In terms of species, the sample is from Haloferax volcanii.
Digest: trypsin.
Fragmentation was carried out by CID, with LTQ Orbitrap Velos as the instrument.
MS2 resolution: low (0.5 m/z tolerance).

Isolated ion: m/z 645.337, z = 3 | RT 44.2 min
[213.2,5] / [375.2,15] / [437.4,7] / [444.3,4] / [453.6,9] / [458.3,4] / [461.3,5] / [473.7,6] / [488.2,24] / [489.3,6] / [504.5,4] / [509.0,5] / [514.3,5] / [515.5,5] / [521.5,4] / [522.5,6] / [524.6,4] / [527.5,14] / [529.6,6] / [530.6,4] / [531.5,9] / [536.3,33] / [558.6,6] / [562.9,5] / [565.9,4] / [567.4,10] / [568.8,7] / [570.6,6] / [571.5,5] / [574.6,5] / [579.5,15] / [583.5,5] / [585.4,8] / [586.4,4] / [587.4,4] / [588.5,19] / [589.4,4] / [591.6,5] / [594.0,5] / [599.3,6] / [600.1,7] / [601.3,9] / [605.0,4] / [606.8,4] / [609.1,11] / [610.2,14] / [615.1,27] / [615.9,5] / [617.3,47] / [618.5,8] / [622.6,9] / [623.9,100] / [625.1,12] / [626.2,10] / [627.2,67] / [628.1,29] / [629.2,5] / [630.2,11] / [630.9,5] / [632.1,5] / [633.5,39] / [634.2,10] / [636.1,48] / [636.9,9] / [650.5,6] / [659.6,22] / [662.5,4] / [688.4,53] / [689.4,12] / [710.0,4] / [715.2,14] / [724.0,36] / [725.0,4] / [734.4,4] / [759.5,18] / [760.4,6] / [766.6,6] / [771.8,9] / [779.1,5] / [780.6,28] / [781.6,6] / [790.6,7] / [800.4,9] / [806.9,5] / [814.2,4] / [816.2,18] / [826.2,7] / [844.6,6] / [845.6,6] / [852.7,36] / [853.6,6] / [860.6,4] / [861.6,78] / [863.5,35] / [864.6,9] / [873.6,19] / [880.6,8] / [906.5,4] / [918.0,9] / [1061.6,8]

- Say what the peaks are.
  213.2 [b_2], 375.2 [y_3], 488.2 [y_4 or y_9^2], 527.5 [y_14^3 or y_10-H2O^2], 531.5 [b_10^2], 536.3 [y_10^2], 579.5 [b_11-H2O^2], 587.4 [b_6-H2O], 588.5 [b_11^2], 601.3 [y_11^2], 615.1 [b_12-H2O^2], 617.3 [y_5], 618.5 [y_5 isotope], 623.9 [b_12^2], 659.6 [b_13^2], 688.4 [y_6], 689.4 [y_6 isotope], 724.0 [b_14^2], 734.4 [b_7], 759.5 [y_7], 760.4 [y_7 isotope], 780.6 [b_15^2], 790.6 [y_14^2], 816.2 [b_16^2], 861.6 [y_16^2], 863.5 [b_8], 864.6 [b_8 isotope], 873.6 [y_8], 918.0 [y_17^2], 1061.6 [b_10]

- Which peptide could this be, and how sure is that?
  VLAALHEEPTNAAELAER
Chance of being right: 99%

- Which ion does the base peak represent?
  The peak at m/z 623.9 comes from b_12^2, that is, the first 12 residues (VLAALHEEPTNA), charge 2+.